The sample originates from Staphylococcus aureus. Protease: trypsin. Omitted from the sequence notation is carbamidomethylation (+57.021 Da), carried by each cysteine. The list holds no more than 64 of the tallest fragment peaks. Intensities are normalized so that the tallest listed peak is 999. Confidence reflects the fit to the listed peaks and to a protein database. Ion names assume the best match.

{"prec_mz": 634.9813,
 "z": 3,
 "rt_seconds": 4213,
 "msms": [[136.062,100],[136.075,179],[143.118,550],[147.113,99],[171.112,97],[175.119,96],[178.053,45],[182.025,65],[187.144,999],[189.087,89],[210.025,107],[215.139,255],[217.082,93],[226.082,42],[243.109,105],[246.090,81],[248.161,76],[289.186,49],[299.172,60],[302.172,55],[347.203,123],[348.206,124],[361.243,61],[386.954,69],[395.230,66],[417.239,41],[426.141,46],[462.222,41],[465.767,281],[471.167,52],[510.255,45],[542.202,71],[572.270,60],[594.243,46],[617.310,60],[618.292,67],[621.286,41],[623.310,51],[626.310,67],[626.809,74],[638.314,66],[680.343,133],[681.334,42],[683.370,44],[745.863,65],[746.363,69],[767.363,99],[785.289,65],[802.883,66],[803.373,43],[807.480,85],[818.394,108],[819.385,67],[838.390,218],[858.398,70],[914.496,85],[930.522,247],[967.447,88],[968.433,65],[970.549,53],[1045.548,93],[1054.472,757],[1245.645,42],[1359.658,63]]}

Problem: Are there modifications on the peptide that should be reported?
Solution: No modification to report.

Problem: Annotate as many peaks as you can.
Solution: y1 at 147.113, y2 at 248.161, y3 at 361.243, y7++ at 417.239, y8 at 930.522, y8++ at 465.767, y9 at 1045.548, y11 at 1245.645, y11++ at 623.310, y12 at 1359.658, y12++ at 680.343, y13++ at 745.863, y14++ at 802.883, b2 at 171.112, b3 at 299.172, y15-NH3++ at 858.398, b15-H2O++ at 819.385, a2 at 143.118, int. PSQKEL at 683.370, y13++ M+1 at 746.363

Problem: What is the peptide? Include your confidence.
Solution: GIQNMNAEDPSQKELTK (prob. 99%)
Another precursor seems to contribute: TLSEAEQDTFK/2 at m/z 634.80, with b2 at 215.139, b3 at 302.172, y3 at 395.230, y4 at 510.255, y5 at 638.314, y7 at 838.390, y9 at 1054.472